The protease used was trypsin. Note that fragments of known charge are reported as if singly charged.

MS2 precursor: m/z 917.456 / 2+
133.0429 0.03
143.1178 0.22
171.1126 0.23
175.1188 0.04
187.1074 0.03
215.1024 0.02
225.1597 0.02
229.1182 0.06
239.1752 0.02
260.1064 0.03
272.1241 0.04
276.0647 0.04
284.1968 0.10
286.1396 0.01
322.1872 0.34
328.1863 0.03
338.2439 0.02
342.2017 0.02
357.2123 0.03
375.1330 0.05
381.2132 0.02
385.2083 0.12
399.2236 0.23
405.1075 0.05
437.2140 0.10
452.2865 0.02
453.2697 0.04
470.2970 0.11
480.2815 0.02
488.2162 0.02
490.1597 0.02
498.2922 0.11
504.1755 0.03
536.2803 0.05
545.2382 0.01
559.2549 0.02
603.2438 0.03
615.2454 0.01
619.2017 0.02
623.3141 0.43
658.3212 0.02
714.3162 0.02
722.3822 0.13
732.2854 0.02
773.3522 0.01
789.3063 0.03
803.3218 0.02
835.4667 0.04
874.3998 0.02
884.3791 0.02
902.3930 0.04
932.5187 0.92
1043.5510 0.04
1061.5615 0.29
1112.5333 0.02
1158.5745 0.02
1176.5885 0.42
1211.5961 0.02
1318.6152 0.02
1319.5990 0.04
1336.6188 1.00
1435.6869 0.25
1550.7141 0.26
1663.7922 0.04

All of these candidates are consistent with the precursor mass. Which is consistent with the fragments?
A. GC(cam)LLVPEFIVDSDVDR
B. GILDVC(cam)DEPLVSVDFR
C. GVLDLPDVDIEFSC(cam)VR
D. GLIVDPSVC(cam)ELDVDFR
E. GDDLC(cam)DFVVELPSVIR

GILDVC(cam)DEPLVSVDFR, candidate B. Matching b and y ions: 1 for A, 23 for B, 4 for C, 10 for D and 1 for E.

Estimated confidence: 0.99
Fragment ions: 175.12 -> y1, 322.19 -> y2, 437.21 -> y3, 536.28 -> y4, 623.31 -> y5, 722.38 -> y6, 835.47 -> y7, 932.52 -> y8, 1061.56 -> y9, 1176.59 -> y10, 1336.62 -> y11, 1435.69 -> y12, 1550.71 -> y13, 1663.79 -> y14, 171.11 -> b2, 284.20 -> b3, 399.22 -> b4, 498.29 -> b5, 658.32 -> b6, 773.35 -> b7, 902.39 -> b8, 1112.53 -> b10, 1211.60 -> b11, 1043.55 -> y9-H2O, 1158.57 -> y10-H2O, 1318.62 -> y11-H2O, 1319.60 -> y11-NH3, 381.21 -> b4-H2O, 480.28 -> b5-H2O, 884.38 -> b8-H2O, 143.12 -> a2, 470.30 -> a5, 874.40 -> a8, 187.11 -> int VS, 215.10 -> int DV, 229.12 -> int LD, 260.11 -> int VC(cam), 276.06 -> int C(cam)D, 328.19 -> int LDV, 342.20 -> int ILD, 375.13 -> int DVC(cam), 405.11 -> int C(cam)DE, 488.22 -> int LDVC(cam), 490.16 -> int DVC(cam)D, 504.18 -> int VC(cam)DE, 133.04 -> Imm-C(cam)